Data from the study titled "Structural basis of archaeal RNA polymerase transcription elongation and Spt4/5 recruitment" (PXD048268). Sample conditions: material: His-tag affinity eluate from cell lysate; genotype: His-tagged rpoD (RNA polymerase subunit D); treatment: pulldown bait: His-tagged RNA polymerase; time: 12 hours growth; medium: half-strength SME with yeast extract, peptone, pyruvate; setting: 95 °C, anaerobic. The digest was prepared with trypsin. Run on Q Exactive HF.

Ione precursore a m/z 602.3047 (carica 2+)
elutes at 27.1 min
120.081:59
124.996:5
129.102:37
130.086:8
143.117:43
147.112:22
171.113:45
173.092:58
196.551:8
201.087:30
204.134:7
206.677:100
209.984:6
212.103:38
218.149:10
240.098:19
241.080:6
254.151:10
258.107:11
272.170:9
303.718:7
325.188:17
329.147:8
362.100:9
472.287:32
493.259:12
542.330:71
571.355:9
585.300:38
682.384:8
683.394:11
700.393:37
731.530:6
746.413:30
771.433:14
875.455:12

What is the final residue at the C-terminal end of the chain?
K, that is, lysine.

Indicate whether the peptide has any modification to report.
No.

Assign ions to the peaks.
120.081 imm F | 129.102 y1-H2O | 130.086 y1-NH3 | 147.112 y1 | 173.092 a2 | 201.087 b2 | 218.149 y2 | 325.188 int PNI | 329.147 b3 | 493.259 y9-H2O++ | 542.330 y5 | 746.413 y7 | 875.455 y8

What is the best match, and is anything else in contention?
AEQEGFPNIAK (99%)

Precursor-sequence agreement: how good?
m/z calculated: 602.3039. Resulting error: +1.4 ppm.